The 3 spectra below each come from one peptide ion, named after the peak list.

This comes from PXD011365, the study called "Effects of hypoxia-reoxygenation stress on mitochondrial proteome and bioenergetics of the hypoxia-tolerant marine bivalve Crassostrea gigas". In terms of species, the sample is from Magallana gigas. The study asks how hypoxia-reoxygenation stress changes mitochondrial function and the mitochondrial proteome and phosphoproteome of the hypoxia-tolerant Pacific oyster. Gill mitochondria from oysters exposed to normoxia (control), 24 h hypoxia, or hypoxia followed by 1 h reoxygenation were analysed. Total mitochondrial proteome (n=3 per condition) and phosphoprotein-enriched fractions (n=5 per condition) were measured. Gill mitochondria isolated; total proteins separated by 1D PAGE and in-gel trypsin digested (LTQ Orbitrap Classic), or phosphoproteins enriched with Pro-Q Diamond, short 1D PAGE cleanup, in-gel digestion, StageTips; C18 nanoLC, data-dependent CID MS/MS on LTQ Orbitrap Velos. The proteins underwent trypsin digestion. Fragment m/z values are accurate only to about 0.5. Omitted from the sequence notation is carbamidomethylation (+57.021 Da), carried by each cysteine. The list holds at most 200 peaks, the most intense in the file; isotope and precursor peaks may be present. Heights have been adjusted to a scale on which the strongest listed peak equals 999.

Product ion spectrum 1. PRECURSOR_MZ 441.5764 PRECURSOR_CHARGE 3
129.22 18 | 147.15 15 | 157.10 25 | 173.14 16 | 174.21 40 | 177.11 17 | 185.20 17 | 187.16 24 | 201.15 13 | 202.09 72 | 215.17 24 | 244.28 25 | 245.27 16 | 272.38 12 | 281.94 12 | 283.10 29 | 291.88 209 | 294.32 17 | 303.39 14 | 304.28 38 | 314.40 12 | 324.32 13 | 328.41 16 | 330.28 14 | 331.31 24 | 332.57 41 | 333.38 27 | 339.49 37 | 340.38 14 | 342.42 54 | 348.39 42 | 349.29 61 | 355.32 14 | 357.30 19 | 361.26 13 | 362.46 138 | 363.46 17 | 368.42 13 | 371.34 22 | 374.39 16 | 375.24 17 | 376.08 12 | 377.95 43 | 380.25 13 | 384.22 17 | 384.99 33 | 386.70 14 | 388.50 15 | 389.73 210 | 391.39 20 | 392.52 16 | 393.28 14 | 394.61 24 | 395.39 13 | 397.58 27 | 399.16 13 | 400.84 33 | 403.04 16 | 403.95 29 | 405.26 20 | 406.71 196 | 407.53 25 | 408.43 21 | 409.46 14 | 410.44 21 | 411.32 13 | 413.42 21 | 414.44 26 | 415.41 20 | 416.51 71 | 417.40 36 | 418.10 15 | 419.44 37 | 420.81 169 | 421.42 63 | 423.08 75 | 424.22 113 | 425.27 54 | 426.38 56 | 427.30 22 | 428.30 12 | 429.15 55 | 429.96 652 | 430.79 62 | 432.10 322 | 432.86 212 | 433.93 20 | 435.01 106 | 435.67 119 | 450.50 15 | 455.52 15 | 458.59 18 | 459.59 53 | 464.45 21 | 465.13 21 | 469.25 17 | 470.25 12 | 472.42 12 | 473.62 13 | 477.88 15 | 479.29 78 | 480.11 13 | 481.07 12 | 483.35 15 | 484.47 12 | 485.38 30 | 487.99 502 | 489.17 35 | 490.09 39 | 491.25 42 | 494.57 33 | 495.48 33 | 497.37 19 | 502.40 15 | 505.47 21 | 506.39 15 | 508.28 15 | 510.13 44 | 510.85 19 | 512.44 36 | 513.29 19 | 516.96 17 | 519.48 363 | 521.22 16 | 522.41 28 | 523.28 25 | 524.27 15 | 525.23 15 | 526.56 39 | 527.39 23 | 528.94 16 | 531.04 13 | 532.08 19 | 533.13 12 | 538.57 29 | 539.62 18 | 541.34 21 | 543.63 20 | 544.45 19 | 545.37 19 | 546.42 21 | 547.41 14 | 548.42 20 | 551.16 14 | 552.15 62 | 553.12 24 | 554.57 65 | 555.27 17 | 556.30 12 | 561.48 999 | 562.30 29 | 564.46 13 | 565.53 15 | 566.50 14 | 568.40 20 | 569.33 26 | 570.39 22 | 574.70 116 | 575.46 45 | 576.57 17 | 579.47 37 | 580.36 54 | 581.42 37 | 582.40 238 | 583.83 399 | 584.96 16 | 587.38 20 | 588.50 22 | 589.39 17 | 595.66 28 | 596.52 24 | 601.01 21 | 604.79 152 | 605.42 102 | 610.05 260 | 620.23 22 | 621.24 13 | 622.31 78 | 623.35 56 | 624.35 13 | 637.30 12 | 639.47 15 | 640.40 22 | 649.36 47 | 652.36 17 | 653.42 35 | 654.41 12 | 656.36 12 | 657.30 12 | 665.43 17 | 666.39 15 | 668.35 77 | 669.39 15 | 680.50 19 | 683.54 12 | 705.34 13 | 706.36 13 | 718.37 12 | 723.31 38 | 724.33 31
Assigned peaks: 485.38 y4 | 582.40 y5 +P | 291.88 y5++ | 487.99 y9++ | 561.48 y10++ +F | 604.79 y11++ +S | 202.09 b2 +NS | 569.33 b5 +FGY | 362.46 b7-H2O++ | 435.67 precursor-H2O+++
Candidates:
1. NSFGYATPLKPK (99%)
Modifications: none | Chemical formula: C62H95N15O17 | Calculated monoisotopic mass: 1321.7030 Da | Bonds covered: 6 of 11 | Residues the ladder does not order: G4-Y5, A6-T7, L9-K12

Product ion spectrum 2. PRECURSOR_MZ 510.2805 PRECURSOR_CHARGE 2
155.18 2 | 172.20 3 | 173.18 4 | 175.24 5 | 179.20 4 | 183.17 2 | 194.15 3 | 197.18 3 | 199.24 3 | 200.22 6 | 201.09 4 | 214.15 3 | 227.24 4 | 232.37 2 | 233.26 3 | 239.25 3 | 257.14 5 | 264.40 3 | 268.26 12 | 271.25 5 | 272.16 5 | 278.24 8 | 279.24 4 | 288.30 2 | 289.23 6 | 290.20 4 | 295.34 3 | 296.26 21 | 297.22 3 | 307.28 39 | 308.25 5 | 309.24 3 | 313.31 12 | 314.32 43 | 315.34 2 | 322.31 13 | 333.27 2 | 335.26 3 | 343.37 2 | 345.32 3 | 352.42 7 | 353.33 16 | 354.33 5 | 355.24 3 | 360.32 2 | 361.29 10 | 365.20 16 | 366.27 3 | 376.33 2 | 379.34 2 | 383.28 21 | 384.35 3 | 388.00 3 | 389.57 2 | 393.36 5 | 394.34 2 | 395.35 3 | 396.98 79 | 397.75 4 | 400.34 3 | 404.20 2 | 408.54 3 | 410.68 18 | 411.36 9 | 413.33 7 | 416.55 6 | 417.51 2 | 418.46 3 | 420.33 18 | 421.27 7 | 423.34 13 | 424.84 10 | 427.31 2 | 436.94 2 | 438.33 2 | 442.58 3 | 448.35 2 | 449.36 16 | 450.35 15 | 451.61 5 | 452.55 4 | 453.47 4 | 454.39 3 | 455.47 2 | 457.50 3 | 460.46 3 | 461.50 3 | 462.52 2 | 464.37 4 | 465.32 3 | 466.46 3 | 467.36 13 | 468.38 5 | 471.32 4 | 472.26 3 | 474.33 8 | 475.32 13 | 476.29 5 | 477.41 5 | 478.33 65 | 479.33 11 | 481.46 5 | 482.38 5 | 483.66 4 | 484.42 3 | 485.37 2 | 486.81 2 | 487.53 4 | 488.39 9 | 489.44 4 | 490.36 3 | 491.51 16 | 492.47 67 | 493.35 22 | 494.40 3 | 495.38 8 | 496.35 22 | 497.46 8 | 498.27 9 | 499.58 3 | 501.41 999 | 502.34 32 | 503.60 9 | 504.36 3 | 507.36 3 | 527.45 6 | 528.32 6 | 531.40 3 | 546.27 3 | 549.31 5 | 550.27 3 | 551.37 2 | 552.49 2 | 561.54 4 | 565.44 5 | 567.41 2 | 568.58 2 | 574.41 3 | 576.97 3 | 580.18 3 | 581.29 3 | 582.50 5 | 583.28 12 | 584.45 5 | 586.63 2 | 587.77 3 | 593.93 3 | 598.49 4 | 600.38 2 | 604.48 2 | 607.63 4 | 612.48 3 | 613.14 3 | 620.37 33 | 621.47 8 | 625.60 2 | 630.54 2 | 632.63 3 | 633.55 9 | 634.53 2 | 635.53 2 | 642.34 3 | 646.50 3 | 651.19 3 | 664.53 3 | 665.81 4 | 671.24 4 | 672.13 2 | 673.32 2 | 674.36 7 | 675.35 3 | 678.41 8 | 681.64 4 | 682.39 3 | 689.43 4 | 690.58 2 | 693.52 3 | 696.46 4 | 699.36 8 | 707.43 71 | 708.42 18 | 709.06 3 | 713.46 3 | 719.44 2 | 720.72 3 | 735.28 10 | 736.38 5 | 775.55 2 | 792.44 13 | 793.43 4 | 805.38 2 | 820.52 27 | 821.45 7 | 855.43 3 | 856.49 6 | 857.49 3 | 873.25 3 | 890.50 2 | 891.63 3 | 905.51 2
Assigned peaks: 307.28 y2 +CK | 620.37 y5 +LSL | 707.43 y6 +S | 820.52 y7 +I | 296.26 b3-NH3 | 383.28 b4-NH3 | 496.35 b5-NH3 | 501.41 precursor-H2O++ | 384.35 b4-NH3 M+1 | 497.46 b5-NH3 M+1 | 621.47 y5 M+1 | 708.42 y6 M+1 | 821.45 y7 M+1
Candidates:
1. QAISLSLCK (99%)
Modifications: only the fixed ones | Chemical formula: C43H78N12O14S | Calculated monoisotopic mass: 1018.5481 Da | Bonds covered: 4 of 8 | Residues the ladder does not order: Q1-A2, L5-L7, C8-K9

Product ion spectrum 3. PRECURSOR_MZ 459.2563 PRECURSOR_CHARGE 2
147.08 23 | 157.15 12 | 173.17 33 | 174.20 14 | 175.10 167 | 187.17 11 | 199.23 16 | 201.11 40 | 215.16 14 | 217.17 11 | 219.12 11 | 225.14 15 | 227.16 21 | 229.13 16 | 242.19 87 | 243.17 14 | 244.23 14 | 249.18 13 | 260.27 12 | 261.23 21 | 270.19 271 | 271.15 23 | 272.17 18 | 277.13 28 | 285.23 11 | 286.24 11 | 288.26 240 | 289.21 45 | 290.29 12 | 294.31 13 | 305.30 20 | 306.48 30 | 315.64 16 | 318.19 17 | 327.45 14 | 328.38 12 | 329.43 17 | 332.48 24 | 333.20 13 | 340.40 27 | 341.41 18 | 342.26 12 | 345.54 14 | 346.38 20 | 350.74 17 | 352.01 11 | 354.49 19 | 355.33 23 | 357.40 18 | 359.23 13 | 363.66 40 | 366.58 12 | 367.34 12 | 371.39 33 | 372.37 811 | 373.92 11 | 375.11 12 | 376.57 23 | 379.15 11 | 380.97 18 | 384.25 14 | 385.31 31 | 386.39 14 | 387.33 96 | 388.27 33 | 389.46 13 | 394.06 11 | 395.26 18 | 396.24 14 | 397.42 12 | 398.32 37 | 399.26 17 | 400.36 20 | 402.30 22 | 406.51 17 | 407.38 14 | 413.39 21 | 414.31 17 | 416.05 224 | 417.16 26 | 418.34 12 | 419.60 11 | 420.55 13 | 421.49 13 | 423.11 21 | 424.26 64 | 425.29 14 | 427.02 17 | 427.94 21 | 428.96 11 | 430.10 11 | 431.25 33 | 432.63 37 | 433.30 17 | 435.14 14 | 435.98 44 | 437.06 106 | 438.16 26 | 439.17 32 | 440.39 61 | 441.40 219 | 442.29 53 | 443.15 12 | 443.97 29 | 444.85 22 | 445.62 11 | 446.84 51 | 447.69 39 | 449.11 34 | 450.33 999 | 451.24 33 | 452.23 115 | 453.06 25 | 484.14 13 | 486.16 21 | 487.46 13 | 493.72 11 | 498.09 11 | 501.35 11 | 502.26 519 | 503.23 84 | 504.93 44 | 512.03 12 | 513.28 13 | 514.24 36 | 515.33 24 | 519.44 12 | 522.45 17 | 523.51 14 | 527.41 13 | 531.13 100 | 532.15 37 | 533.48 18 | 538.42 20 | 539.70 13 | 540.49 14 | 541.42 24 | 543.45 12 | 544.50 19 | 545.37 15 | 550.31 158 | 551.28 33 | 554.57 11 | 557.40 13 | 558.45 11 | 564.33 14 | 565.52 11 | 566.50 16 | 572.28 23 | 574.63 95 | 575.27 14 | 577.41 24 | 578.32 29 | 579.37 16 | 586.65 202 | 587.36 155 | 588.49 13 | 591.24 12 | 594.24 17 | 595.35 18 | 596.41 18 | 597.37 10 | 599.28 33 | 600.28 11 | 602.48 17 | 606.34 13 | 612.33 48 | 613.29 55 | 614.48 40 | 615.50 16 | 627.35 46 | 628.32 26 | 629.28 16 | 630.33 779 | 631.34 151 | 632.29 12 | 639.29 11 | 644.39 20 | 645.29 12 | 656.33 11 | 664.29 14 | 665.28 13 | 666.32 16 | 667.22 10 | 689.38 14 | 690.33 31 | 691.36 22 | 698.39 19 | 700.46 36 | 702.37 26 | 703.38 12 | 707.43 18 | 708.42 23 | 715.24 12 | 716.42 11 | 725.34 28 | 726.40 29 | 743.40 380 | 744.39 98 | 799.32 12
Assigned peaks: 387.33 y3 +VLR | 502.26 y4 +D | 630.33 y5 +Q | 743.40 y6 +L | 372.37 y6++ | 531.13 b5 | 514.24 b5-NH3 | 147.08 a2 | 175.10 b2 or y1 | 270.19 b3-H2O or y2-H2O | 288.26 y2 or b3 | 416.05 y7++ or b4 | 450.33 precursor-H2O++ | 388.27 y3 M+1 | 503.23 y4 M+1 | 532.15 b5 M+1 | 631.34 y5 M+1 | 744.39 y6 M+1
Candidates:
1. SSLQDVLR (99%)
Modifications: none | Chemical formula: C38H68N12O14 | Calculated monoisotopic mass: 916.4978 Da | Bonds covered: 4 of 7 | Residues the ladder does not order: V6-R8